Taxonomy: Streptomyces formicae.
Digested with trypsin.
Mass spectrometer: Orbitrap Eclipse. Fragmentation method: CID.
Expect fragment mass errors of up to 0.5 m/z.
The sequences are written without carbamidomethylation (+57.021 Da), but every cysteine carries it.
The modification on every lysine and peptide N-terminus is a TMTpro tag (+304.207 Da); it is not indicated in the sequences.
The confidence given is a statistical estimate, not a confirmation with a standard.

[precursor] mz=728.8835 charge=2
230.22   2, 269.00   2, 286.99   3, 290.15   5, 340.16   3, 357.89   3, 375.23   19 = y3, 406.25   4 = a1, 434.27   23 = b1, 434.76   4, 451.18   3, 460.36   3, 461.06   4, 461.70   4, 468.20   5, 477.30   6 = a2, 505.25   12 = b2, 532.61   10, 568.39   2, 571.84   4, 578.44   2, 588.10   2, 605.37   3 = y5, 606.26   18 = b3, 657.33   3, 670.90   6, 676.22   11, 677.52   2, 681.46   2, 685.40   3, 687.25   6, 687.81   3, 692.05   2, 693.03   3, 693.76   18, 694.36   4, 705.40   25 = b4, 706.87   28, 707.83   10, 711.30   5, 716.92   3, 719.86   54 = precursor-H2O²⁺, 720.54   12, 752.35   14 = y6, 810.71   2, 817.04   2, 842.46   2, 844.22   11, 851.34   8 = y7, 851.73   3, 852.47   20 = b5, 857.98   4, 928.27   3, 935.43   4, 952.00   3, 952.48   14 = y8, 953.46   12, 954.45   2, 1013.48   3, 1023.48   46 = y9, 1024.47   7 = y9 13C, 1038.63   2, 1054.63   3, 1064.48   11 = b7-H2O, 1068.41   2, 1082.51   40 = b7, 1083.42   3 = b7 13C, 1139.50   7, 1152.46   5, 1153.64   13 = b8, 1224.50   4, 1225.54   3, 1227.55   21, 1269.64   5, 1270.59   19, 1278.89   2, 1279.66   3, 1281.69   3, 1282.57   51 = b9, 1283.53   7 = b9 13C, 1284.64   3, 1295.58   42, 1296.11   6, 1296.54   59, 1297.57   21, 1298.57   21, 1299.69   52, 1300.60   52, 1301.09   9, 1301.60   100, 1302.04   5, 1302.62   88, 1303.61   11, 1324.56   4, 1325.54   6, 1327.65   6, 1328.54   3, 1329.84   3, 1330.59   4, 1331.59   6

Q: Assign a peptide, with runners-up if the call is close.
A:
#1 EATVFTEAER, high, 99%

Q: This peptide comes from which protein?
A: 4-carboxymuconolactone decarboxylase domain/alkylhydroperoxidase AhpD family core domain protein (KY5_1100, A0A291Q3M5), residues 79 to 88 (shared; other genes: 1).

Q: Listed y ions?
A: y3, y5, y6, y7, y8 and y9.

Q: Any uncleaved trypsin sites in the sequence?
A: Zero.

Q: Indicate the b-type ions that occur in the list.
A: b1, b2, b3, b4, b5, b7, b8 and b9.